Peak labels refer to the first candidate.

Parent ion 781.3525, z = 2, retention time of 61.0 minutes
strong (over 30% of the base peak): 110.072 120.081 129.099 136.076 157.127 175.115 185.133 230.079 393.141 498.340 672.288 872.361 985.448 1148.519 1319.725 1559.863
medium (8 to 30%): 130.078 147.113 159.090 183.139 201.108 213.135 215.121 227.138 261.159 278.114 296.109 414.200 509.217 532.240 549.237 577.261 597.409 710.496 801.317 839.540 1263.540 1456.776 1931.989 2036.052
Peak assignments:
147.113: y_1 +K
296.109: y_2 +C(mmts)
509.217: y_4 +NV
672.288: y_5 +Y
801.317: y_6 +E
872.361: y_7 +A
985.448: y_8 +I
1148.519: y_9 +Y
1263.540: y_10 +D
414.200: b_4
577.261: b_5 +Y
393.141: internal-NDY
136.076: imm(Y)
Match: ALNDYIAEYNVC(mmts)K, probability 99%
Monoisotopic mass: 1560.6953 Da; Mass error: -3.1 ppm; Share of listed intensity explained: 36%; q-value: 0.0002; Observed mass: 1560.690 Da; Residues whose order the peaks leave open: A1-N3, N10-V11

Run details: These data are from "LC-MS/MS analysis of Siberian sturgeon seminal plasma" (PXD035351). The sample analysed here came from Acipenser baerii. Digestion: trypsin. Run on Orbitrap Exploris 480.